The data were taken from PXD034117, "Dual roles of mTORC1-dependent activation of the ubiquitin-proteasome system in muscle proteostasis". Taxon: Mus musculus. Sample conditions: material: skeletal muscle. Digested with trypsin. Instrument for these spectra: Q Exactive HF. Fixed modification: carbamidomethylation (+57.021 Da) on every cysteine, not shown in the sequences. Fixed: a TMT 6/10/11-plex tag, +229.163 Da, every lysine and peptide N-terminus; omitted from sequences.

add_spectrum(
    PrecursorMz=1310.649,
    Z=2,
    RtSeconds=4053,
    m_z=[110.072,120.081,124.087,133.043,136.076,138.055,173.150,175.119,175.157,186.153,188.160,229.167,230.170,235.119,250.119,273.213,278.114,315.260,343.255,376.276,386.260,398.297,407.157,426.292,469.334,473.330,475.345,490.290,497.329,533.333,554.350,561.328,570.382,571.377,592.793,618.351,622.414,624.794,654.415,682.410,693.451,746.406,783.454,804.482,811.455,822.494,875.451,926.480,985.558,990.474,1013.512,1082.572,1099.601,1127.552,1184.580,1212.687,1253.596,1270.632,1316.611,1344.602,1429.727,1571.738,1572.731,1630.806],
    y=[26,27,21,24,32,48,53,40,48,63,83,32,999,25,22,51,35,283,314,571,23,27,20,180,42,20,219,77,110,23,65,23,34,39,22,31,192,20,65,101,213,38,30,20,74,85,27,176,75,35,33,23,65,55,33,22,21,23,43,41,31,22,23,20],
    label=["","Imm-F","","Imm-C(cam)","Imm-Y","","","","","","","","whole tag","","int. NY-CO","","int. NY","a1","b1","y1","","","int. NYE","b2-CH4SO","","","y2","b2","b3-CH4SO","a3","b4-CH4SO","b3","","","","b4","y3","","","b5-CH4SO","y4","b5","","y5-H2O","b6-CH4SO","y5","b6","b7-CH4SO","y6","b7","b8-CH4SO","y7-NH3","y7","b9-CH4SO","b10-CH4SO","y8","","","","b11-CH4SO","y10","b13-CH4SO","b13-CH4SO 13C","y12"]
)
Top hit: LM[+15.9949]AGQEDSNGCINYEAFVK, 0.99
Elemental formula: C107[13C]8H180N26[15N]2O37S2
Intensity explained: 83%
Neutral mass: 2619.283 Da
Stretches of unproven order: S8-N9, G10-C11